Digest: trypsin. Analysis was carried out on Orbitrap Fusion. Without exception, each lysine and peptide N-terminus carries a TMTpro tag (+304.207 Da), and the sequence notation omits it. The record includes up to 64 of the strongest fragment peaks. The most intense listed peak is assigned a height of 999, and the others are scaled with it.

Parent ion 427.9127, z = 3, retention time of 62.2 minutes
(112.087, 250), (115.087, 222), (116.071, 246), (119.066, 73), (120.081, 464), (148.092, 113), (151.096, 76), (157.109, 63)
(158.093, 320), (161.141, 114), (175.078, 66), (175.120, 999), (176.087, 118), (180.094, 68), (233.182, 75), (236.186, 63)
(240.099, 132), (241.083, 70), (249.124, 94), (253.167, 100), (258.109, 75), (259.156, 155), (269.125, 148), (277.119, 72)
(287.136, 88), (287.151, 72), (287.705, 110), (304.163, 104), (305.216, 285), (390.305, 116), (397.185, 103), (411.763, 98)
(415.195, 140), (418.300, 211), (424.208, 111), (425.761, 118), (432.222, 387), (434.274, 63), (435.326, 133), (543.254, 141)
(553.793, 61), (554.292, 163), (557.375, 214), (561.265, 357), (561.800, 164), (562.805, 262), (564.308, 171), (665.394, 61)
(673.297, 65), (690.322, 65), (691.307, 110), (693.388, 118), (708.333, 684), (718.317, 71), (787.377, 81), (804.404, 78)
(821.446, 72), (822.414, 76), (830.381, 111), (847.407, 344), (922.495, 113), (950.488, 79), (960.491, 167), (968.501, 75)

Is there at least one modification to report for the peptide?
The answer is no.

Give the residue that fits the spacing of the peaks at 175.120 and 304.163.
Spacing 129.043 -> glutamate (E), residue mass 129.043.

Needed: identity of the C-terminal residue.
R, that is, arginine.

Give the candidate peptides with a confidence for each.
1. LRFEQER [99%]

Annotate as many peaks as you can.
175.120 -> y1; 304.163 -> y2; 432.222 -> y3; 561.265 -> y4; 708.333 -> y5; 418.300 -> b1; 287.705 -> b2++; 425.761 -> b4++; 157.109 -> y1-H2O; 158.093 -> y1-NH3; 287.136 -> y2-NH3; 415.195 -> y3-NH3; 543.254 -> y4-H2O; 690.322 -> y5-H2O; 691.307 -> y5-NH3; 847.407 -> y6-NH3; 424.208 -> y6-NH3++; 557.375 -> b2-NH3; 390.305 -> a1; 240.099 -> int(EQ-H2O); 249.124 -> int(FE-CO); 258.109 -> int(EQ); 277.119 -> int(FE); 112.087 -> Imm-R-NH3; 120.081 -> Imm-F; 305.216 -> tag ion

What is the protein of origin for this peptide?
NEDD4-binding protein 3 (N4bp3, Q8C7U1), residues 477 to 483 (shared; other genes: 1).

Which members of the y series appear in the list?
y1, y2, y3, y4 and y5.